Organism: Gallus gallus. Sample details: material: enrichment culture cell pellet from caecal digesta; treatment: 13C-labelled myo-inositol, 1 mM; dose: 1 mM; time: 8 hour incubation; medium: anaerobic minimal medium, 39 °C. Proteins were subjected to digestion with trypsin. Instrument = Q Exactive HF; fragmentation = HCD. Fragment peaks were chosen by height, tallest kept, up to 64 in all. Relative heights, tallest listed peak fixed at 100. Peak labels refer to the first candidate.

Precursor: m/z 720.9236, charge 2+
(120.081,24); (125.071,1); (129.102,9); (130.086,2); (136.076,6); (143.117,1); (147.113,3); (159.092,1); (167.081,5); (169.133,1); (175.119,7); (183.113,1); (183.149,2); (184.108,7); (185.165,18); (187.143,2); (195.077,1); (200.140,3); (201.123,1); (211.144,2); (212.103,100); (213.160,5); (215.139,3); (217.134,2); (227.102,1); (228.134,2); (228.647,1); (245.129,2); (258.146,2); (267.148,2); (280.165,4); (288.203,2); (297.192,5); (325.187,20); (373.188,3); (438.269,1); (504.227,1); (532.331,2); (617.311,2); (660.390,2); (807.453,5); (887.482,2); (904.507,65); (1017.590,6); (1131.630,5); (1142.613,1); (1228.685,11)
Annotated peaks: internal-PN = 212.103, y7 = 904.507, imm(F) = 120.081, internal-PNI = 325.187, a2 = 185.165, y10 = 1228.685, y1 = 175.119, internal-PN-CO = 184.108, y8 = 1017.590, y6 = 807.453, y9 = 1131.630, b2 = 213.160, internal-NI-CO = 200.140, internal-PFQ = 373.188, internal-PF-CO = 217.134, y5 = 660.390, internal-IP-CO = 183.149, internal-PF = 245.129, y4 = 532.331, internal-NI = 228.134, y2 = 288.203, internal-IP = 211.144, y7-NH3 = 887.482, internal-PFQML = 617.311, internal-PFQM = 504.227
Rank 1: LVPNIPFQMLLR
Estimated confidence: 99%
Modifications: none
Formula: C68H113N17O15S
Calculated mass: 1439.8323 Da
Share of listed intensity explained: 85%
Bonds covered: 9 of 11
Protein: Pyruvate carboxylase (PYC, Q8JHF6)
Taxon: Gallus gallus
Order taken from the database: L1-V2, M9-L10